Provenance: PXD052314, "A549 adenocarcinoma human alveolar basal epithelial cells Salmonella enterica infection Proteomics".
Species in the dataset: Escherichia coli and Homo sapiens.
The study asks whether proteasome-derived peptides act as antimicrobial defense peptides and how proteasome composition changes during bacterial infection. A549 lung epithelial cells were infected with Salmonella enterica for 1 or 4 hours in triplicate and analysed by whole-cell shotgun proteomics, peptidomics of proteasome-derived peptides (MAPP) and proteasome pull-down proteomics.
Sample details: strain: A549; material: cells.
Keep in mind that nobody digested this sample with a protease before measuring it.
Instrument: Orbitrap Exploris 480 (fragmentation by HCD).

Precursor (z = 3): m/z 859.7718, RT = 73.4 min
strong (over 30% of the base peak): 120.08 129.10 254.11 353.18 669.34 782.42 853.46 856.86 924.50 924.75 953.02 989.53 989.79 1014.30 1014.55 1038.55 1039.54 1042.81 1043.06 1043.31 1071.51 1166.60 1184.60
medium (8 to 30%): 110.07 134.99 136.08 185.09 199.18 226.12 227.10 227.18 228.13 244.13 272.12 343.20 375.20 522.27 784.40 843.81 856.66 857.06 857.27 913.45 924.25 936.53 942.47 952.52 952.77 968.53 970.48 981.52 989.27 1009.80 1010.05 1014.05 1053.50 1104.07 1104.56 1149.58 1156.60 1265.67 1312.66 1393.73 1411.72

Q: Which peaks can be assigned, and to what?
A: 1038.55 y9, 669.34 y5, 1166.60 y10, 853.46 y7, 120.08 immonium F, 1039.54 y18++, 1184.60 b11, 254.11 b3-H2O, 782.42 y6, 1071.51 b10, 353.18 b4-H2O, 522.27 y4, 1312.66 b12, 1265.67 y11, 981.52 y8, 244.13 a3, 185.09 b2, 1104.56 y19++ isotope, 228.13 QV internal, 1411.72 b13, 272.12 b3, 375.20 y3, 784.40 b7, 1053.50 b10-H2O, 913.45 b8, 343.20 TIQ internal, 1156.60 a11, 1104.07 y19++, 1149.58 y10-NH3, 1393.73 y12

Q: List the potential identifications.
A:
1) [+42.0106]-AASVEQREGTIQVQGQALFFREA 99%

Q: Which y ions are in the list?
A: y3, y4, y5, y6, y7, y8, y9, y10, y11, y12, y18 and y19.

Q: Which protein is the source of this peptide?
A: Putative protein-lysine deacylase ABHD14B (ABHD14B, Q96IU4, Homo sapiens), residues 2 to 24.

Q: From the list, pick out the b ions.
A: b2, b3, b7, b8, b10, b11, b12 and b13.

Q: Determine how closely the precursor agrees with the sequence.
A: The m/z should be 859.7734 in theory, so the error is -1.8 ppm.